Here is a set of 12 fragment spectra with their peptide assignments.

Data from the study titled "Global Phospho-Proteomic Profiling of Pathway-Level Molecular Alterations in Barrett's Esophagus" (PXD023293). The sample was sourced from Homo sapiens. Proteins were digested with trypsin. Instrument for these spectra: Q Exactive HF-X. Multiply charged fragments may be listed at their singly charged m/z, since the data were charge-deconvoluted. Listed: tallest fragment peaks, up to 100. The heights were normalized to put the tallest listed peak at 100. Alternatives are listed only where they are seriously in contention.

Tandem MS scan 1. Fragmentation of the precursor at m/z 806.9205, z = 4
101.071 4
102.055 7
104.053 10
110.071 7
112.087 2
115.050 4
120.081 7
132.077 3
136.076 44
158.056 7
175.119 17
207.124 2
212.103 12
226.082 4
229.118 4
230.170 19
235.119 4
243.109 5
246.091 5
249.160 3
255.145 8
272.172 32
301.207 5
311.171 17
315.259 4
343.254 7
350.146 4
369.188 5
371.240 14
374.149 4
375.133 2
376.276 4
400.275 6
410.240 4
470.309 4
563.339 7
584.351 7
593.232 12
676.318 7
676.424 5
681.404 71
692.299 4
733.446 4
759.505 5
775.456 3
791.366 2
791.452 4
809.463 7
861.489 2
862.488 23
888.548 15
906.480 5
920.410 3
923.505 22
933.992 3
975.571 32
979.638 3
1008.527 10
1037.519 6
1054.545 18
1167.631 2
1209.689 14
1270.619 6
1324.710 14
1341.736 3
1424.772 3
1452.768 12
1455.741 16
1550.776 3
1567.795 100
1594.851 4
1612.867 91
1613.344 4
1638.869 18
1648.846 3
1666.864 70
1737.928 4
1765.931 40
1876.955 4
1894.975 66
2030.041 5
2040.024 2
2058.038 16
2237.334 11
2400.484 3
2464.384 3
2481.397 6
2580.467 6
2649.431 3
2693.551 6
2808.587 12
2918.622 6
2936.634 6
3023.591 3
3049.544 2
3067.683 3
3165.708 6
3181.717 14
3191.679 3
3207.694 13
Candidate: [+229.1629]-AVYLGELPHDQDVVEYIMNQPNVVPR
Probability: 0.99
Other possibilities: none
Error: -0.3 ppm
Source protein: UDP-glucose:glycoprotein glucosyltransferase 1 (UGGT1, Q9NYU2)
Location: 669-694
Ion assignments: 101.071 imm(Q), 102.055 imm(E), 104.053 imm(M), 110.071 imm(H), 112.087 imm(R-NH3), 136.076 imm(Y), 175.119 y1, 207.124 PH-CO internal, 212.103 PN internal, 229.118 VE internal, 230.170 whole tag, 235.119 PH internal, 243.109 NQ internal, 246.091 MN internal, 255.145 y2-NH3, 272.172 y2, 301.207 b1, 311.171 PNV internal, 350.146 PHD internal, 371.240 y3, 374.149 MNQ internal, 400.275 b2, 410.240 PNVV internal, 470.309 y4, 563.339 b3, 584.351 y5, 593.232 PHDQD internal, 676.424 b4, 681.404 y6, 692.299 PHDQDV internal, 733.446 b5, 809.463 y7, 862.488 b6, 906.480 y8-NH3, 923.505 y8, 975.571 b7, 1037.519 y9-NH3, 1054.545 y9, 1167.631 y10, 1209.689 b9, 1324.710 b10, 1424.772 a11, 1452.768 b11, 1550.776 b12-NH3, 1567.795 b12, 1638.869 a13, 1648.846 b13-H2O, 1666.864 b13, 1737.928 a14, 1765.931 b14, 1876.955 b15-H2O, 1894.975 b15, 2030.041 a16, 2040.024 b16-H2O, 2058.038 b16

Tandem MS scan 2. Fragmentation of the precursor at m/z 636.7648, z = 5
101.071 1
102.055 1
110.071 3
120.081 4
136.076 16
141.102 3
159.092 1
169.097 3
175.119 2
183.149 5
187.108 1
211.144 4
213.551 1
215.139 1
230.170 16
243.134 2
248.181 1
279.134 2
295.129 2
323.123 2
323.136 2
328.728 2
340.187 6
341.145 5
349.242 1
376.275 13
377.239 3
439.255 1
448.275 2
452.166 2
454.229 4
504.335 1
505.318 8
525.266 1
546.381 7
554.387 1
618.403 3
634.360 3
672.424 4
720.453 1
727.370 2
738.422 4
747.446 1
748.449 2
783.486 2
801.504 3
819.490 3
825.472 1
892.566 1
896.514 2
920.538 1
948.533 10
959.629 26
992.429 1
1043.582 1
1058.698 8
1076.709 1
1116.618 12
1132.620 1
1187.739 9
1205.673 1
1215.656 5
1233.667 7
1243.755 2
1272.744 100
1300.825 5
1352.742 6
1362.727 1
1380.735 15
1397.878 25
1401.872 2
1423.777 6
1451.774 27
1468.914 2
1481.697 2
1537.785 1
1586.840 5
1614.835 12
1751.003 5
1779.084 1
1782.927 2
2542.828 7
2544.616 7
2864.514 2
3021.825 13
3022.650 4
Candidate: [+229.1629]-SNC[+57.0215]K[+229.1629]PSTFAYPAPLEVPK[+229.1629]EK[+229.1629]
Probability: 0.99
Other possibilities: none
Error: +0.1 ppm
Source protein: 26S proteasome non-ATPase regulatory subunit 1 (PSMD1, Q99460)
Location: 804-823
Ion assignments: 102.055 imm(E), 120.081 imm(F), 136.076 imm(Y), 141.102 PA-CO internal, 169.097 PA internal, 183.149 PL-CO internal, 211.144 PL internal, 215.139 LE-CO internal, 230.170 whole tag, 243.134 LE internal, 340.187 PLE internal, 376.275 y1, 439.255 PLEV internal, 505.318 y2, 554.387 VPK[+229.1629] internal, 783.486 y10²⁺, 920.538 a4, 948.533 b4, 959.629 y4, 1058.698 y5, 1132.620 b6, 1187.739 y6, 1205.673 a7, 1215.656 b7-H2O, 1233.667 b7, 1300.825 y7, 1352.742 a8, 1362.727 b8-H2O, 1380.735 b8, 1397.878 y8, 1423.777 a9, 1451.774 b9, 1468.914 y9, 1586.840 a10, 1614.835 b10, 1782.927 b12

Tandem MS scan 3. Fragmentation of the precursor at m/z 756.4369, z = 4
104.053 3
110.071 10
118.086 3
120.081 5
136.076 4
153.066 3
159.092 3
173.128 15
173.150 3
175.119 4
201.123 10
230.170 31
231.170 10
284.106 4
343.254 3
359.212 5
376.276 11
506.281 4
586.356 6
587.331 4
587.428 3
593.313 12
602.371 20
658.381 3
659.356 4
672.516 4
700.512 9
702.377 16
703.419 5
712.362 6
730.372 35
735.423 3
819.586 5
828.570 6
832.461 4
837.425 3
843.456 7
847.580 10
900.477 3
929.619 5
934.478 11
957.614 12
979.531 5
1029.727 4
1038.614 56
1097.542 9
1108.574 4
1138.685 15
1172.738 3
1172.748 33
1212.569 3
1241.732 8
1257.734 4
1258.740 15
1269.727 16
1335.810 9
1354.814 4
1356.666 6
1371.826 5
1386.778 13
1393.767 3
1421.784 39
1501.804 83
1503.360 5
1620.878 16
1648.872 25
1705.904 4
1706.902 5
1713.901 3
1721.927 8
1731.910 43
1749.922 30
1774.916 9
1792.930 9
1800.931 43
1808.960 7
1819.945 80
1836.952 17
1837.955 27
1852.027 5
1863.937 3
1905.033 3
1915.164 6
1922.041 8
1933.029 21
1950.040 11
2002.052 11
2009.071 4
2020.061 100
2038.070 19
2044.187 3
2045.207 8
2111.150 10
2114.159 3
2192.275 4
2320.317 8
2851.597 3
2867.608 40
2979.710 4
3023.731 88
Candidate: [+229.1629]-K[+229.1629]LQEVDSLWK[+229.1629]EFETPEK[+229.1629]
Probability: 0.90
Other possibilities: none
Error: -0.4 ppm
Source protein: Nucleolar protein 58 (NOP58, Q9Y2X3)
Location: 21-37
Ion assignments: 120.081 imm(F), 159.092 imm(W), 230.170 whole tag, 376.276 y1, 586.356 b6²⁺, 587.428 b1, 602.371 y3, 672.516 a2, 700.512 b2, 703.419 y4, 828.570 b3, 832.461 y5, 929.619 a4, 957.614 b4, 979.531 y6, 1108.574 y7, 1258.740 b7, 1371.826 b8, 1852.027 y11, 1915.164 b10, 1950.040 y12-NH3, 2320.317 b13

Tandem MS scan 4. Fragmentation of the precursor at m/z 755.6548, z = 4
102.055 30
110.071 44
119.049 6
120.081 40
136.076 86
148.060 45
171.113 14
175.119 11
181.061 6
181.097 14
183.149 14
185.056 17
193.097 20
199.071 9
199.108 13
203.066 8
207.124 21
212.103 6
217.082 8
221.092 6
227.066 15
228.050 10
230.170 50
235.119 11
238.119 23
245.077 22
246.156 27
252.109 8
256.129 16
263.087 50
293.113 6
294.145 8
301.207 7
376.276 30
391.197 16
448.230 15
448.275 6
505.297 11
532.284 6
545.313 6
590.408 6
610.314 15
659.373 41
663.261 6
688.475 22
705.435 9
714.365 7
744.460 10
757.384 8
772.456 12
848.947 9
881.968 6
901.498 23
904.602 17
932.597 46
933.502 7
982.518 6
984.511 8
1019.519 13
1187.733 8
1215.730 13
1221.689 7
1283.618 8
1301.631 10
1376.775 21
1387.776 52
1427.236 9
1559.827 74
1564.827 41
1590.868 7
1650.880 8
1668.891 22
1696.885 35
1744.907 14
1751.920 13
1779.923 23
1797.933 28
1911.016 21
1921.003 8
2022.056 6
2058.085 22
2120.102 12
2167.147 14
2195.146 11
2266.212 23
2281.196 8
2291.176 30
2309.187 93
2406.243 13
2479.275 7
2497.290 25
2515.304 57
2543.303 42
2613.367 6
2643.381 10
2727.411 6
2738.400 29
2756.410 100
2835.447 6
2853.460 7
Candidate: [+229.1629]-AFGPGLEPTGC[+57.0215]IVDK[+229.1629]PAEFTIDAR
Probability: 0.99
Other possibilities: none
Error: +0.3 ppm
Source protein: Filamin-C (FLNC, Q14315)
Location: 672-695
Ion assignments: 102.055 imm(E), 120.081 imm(F), 175.119 y1, 181.097 y3²⁺, 212.103 GPG internal, 230.170 whole tag, 238.119 PTG-H2O internal, 246.156 y2, 256.129 PTG internal, 301.207 b1, 448.275 b2, 505.297 b3, 659.373 b5, 744.460 a6, 772.456 b6, 901.498 b7, 1019.519 y9, 1376.775 y10, 1590.868 y12, 1921.003 y15, 2022.056 y16, 2281.196 b18-NH3, 2497.290 y21-H2O, 2515.304 y21

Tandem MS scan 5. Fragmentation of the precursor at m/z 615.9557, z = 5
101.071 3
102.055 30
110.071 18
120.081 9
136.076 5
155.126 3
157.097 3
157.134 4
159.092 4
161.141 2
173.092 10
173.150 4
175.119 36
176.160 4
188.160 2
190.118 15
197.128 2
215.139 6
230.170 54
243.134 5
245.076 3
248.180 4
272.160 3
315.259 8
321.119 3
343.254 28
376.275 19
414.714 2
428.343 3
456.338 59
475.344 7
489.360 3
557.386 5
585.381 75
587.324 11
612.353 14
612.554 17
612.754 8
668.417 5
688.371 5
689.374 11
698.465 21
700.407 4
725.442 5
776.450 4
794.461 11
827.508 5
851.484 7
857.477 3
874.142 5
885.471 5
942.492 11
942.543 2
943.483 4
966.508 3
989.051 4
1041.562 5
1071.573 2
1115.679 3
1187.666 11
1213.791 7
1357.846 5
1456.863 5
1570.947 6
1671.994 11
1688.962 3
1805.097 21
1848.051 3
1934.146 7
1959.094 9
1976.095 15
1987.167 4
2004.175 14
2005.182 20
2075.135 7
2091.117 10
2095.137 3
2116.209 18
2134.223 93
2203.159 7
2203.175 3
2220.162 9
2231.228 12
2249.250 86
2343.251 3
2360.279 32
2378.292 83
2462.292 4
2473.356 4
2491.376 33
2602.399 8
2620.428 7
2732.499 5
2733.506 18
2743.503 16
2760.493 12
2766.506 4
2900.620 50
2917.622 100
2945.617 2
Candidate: [+229.1629]-IIEIEDEAEK[+229.1629]WQK[+229.1629]EK[+229.1629]DR
Probability: 0.99
Other possibilities: none
Error: -0.1 ppm
Source protein: Tripartite motif-containing protein 29 (TRIM29, Q14134)
Location: 282-298
Ion assignments: 101.071 imm(Q), 102.055 imm(E), 159.092 imm(W), 175.119 y1, 215.139 IE-CO internal, 230.170 whole tag, 243.134 IE internal, 245.076 ED internal, 315.259 a1, 343.254 b1, 428.343 a2, 456.338 b2, 557.386 a3, 585.381 b3, 612.353 precursor-H2O⁵⁺, 612.554 precursor-NH3⁵⁺, 612.754 precursor-NH3⁵⁺+i, 698.465 b4, 776.450 y4, 827.508 b5, 874.142 y15³⁺, 942.543 b6, 1071.573 b7, 1805.097 y8, 1934.146 y9, 1987.167 y10-H2O, 2005.182 y10, 2116.209 y11-H2O, 2134.223 y11, 2231.228 y12-H2O, 2249.250 y12, 2360.279 y13-H2O, 2378.292 y13, 2473.356 y14-H2O, 2491.376 y14, 2602.399 y15-H2O, 2620.428 y15, 2733.506 y16

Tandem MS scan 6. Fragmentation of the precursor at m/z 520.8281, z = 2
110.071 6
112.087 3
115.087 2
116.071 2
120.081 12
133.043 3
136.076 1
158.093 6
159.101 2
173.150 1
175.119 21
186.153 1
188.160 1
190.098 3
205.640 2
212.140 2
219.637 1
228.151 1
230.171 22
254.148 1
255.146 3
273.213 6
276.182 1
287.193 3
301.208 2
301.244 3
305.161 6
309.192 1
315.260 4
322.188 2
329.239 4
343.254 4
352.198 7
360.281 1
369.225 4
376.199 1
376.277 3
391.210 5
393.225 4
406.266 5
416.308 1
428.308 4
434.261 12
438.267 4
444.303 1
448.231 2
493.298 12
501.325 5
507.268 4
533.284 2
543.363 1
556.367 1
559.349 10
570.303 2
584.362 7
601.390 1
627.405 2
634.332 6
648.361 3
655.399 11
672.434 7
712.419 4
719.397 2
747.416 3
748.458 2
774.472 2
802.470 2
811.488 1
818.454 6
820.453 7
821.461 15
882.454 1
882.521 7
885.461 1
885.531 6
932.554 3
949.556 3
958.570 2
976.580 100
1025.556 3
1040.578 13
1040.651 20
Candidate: [+229.1629]-VVMLPPR
Probability: 0.85
Other possibilities: none
Error: +0.1 ppm
Source protein: Suppressor of tumorigenicity 14 protein (ST14, Q9Y5Y6)
Location: 178-184
Ion assignments: 112.087 imm(R-NH3), 158.093 y1-NH3, 175.119 y1, 230.171 whole tag, 255.146 y2-NH3, 301.244 a1, 329.239 b1, 352.198 y3-NH3, 369.225 y3, 428.308 b2, 559.349 b3, 672.434 b4, 712.419 y6, 1040.651 precursor

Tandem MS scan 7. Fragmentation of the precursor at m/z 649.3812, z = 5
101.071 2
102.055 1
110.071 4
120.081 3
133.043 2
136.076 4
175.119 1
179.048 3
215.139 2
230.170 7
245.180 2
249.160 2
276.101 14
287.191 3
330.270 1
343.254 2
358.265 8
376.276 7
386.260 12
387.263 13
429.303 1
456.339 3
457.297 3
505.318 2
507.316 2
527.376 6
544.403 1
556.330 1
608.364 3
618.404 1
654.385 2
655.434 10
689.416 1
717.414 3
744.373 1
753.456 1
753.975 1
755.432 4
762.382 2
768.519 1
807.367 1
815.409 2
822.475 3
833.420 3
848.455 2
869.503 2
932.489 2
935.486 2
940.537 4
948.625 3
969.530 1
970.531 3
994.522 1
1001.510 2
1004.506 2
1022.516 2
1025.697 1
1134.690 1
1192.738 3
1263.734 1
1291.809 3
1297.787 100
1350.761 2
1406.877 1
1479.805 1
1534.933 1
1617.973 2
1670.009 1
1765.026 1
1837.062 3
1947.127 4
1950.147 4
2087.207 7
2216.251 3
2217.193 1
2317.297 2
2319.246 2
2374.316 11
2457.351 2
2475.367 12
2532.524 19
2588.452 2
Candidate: [+229.1629]-ILAQITGTEHLK[+229.1629]ESEADNTK[+229.1629]K[+229.1629]
Probability: 0.99
Other possibilities: none
Error: +0.1 ppm
Source protein: PDZ and LIM domain protein 5 (PDLIM5, Q96HC4)
Location: 285-305
Ion assignments: 101.071 imm(Q), 102.055 imm(E), 110.071 imm(H), 230.170 whole tag, 245.180 y2³⁺, 343.254 b1, 358.265 y1-H2O, 376.276 y1, 456.339 b2, 527.376 b3, 655.434 b4, 768.519 b5, 948.625 y4, 1134.690 y6, 1263.734 y7, 1350.761 y8, 1479.805 y9, 1837.062 y10, 1950.147 y11, 2087.207 y12, 2216.251 y13, 2317.297 y14, 2374.316 y15, 2457.351 y16-H2O, 2475.367 y16, 2588.452 y17

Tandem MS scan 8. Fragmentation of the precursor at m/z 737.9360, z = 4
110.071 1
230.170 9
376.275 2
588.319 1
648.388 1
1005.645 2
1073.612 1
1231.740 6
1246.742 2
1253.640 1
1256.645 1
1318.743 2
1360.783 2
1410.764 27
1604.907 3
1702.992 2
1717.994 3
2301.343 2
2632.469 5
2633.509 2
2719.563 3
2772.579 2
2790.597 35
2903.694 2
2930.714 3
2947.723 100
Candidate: [+229.1629]-SAAETVTK[+229.1629]GGIMLPEK[+229.1629]SQGK[+229.1629]
Probability: 0.90
Other possibilities: none
Error: -1.3 ppm
Source protein: 10 kDa heat shock protein, mitochondrial (HSPE1, P61604)
Location: 21-40
Ion assignments: 230.170 whole tag, 376.275 y1, 588.319 b4, 648.388 y4, 1005.645 y5, 1231.740 y7, 1246.742 b8, 1360.783 b10, 1604.907 b12, 1702.992 y12, 1717.994 b13, 2301.343 b16

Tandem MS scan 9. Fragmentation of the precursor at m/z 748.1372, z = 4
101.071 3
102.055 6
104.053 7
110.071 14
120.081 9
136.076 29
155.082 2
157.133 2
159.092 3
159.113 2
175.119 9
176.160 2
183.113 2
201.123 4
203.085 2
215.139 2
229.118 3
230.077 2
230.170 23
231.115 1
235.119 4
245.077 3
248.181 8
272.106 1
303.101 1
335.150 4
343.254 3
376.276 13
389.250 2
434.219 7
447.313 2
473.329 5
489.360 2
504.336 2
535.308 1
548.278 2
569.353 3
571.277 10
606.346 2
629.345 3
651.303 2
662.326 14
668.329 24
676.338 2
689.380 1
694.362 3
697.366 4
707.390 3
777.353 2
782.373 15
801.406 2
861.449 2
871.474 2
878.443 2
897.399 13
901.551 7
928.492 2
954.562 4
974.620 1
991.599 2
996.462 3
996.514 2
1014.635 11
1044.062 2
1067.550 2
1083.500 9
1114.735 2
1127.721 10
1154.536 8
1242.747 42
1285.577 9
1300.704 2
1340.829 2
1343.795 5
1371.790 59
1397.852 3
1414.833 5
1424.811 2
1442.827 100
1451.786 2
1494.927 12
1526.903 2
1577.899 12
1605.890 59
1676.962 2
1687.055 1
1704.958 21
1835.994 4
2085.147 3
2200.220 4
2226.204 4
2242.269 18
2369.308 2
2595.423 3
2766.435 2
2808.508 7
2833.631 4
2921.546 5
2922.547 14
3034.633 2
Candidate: [+229.1629]-ANK[+229.1629]EILDEAYVMASVDNPHVC[+57.0215]R
Probability: 0.99
Other possibilities: none
Error: -0.2 ppm
Source protein: Epidermal growth factor receptor (EGFR, P00533)
Location: 755-776
Ion assignments: 102.055 imm(E), 104.053 imm(M), 110.071 imm(H), 136.076 imm(Y), 175.119 y1, 201.123 LD-CO internal, 203.085 MA internal, 229.118 LD internal, 230.077 DN internal, 230.170 whole tag, 231.115 VM internal, 235.119 PH internal, 245.077 DE internal, 335.150 y2, 434.219 y3, 571.277 y4, 651.303 y5-NH3, 668.329 y5, 782.373 y6, 897.399 y7, 901.551 b4, 996.462 y8, 1014.635 b5, 1083.500 y9, 1127.721 b6, 1154.536 y10, 1242.747 b7, 1285.577 y11, 1343.795 a8, 1371.790 b8, 1414.833 a9, 1424.811 b9-H2O, 1442.827 b9, 1577.899 a10, 1605.890 b10, 1676.962 a11, 1704.958 b11, 1835.994 b12

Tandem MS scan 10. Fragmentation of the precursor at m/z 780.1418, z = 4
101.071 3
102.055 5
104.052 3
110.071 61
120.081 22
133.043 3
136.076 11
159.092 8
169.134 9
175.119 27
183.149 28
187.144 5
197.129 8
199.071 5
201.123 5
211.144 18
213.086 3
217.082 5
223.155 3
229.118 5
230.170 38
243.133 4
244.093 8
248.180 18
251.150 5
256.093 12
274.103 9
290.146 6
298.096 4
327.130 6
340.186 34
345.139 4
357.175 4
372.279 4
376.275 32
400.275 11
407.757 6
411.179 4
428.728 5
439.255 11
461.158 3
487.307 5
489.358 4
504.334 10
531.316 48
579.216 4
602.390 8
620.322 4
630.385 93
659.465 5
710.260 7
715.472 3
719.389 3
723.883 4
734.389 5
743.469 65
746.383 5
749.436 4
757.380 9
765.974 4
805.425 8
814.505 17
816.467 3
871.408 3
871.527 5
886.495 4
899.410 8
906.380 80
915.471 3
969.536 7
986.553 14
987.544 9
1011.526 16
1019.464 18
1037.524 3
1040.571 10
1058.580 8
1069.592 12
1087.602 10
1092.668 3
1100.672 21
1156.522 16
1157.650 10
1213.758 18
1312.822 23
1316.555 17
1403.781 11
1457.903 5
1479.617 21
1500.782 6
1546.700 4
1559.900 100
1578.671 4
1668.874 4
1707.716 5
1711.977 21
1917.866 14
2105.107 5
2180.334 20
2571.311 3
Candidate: [+229.1629]-GIMVLAGDTLPIEVYC[+57.0215]HLPVMC[+57.0215]EDR
Probability: 0.99
Other possibilities: none
Error: +0.4 ppm
Source protein: H/ACA ribonucleoprotein complex subunit 2 (NHP2, Q9NX24)
Location: 77-101
Ion assignments: 102.055 imm(E), 104.052 imm(M), 110.071 imm(H), 133.043 imm(C(cam)), 136.076 imm(Y), 169.134 PV-CO internal, 175.119 y1, 183.149 LP-CO internal, 197.129 PV internal, 199.071 DT-H2O internal, 201.123 EV-CO internal, 211.144 LP internal, 217.082 DT internal, 223.155 HL-CO internal, 229.118 EV internal, 230.170 whole tag, 243.133 IE internal, 244.093 AGD internal, 251.150 HL internal, 256.093 GDT-H2O internal, 274.103 GDT internal, 290.146 y2, 298.096 C[+57.0215]H internal, 340.186 PIE internal, 345.139 AGDT internal, 357.175 LAGD internal, 372.279 a2, 400.275 b2, 411.179 C[+57.0215]HL internal, 439.255 PIEV internal, 461.158 YC[+57.0215]H internal, 531.316 b3, 579.216 y4, 602.390 a4, 630.385 b4, 710.260 y5, 715.472 a5, 743.469 b5, 814.505 b6, 871.527 b7, 906.380 y7, 986.553 b8, 1019.464 y8, 1069.592 b9-H2O, 1087.602 b9, 1156.522 y9, 1316.555 y10, 1479.617 y11, 1578.671 y12, 1707.716 y13, 1917.866 y15

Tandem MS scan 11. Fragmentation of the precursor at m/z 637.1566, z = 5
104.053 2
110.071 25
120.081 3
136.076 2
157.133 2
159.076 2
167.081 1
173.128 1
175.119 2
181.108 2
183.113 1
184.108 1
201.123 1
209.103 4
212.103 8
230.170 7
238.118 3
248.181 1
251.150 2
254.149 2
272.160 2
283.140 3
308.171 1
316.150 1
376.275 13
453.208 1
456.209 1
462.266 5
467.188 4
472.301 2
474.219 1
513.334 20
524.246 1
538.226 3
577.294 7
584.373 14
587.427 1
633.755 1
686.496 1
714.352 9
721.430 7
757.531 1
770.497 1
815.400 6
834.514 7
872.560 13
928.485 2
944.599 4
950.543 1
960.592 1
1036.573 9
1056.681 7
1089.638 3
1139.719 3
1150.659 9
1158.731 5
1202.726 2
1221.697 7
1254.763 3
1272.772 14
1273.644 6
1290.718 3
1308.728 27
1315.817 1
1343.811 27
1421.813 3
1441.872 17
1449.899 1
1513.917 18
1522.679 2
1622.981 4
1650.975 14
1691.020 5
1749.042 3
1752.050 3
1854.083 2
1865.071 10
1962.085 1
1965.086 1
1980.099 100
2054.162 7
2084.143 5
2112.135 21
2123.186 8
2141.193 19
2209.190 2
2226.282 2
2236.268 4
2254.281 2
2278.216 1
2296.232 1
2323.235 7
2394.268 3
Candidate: [+229.1629]-K[+229.1629]MLEEIMK[+229.1629]YEASILTHDSSIR
Probability: 0.99
Other possibilities: none
Error: -0.9 ppm
Source protein: Fibrinogen gamma chain (FGG, P02679)
Location: 114-134
Ion assignments: 104.053 imm(M), 110.071 imm(H), 136.076 imm(Y), 175.119 y1, 230.170 whole tag, 462.266 y4, 577.294 y5, 587.427 b1, 633.755 precursor-NH3⁵⁺, 714.352 y6, 815.400 y7, 928.485 y8, 960.592 b4, 1089.638 b5, 1202.726 b6, 1691.020 b8, 1854.083 b9, 2054.162 b11, 2123.186 b12-H2O, 2141.193 b12, 2226.282 a13, 2236.268 b13-H2O, 2254.281 b13

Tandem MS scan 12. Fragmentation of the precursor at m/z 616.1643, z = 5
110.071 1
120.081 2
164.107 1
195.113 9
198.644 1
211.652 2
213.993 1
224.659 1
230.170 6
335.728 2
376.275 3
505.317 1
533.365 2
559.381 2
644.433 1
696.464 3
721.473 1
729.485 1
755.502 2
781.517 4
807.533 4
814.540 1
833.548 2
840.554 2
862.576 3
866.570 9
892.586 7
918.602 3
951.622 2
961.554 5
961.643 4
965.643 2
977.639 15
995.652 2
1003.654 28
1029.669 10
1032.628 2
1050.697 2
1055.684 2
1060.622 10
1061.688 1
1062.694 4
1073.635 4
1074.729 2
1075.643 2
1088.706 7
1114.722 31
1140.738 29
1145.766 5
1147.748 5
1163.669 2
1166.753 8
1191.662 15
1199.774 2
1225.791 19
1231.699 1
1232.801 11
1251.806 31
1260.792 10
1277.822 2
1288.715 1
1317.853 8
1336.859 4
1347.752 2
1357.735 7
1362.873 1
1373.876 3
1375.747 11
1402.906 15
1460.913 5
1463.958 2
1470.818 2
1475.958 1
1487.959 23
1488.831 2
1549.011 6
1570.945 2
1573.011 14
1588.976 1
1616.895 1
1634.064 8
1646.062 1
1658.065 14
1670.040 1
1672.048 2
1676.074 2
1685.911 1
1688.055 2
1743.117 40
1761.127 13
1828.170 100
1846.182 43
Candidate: [+229.1629]-MNK[+229.1629]EVMPSIQSLDALVK[+229.1629]EK[+229.1629]
Probability: 0.90
Other possibilities: none
Error: +0.1 ppm
Source protein: Gastrokine-1 (GKN1, Q9NS71)
Location: 86-104
Ion assignments: 230.170 whole tag, 376.275 y1, 505.317 y2, 862.576 y3, 961.554 b4, 961.643 y4, 1032.628 a5, 1060.622 b5, 1074.729 y5, 1145.766 y6, 1163.669 a6, 1191.662 b6, 1260.792 y7, 1288.715 b7, 1347.752 a8, 1357.735 b8-H2O, 1373.876 y8, 1375.747 b8, 1460.913 y9, 1470.818 b9-H2O, 1488.831 b9, 1570.945 y10-H2O, 1588.976 y10, 1616.895 b10, 1685.911 b11-H2O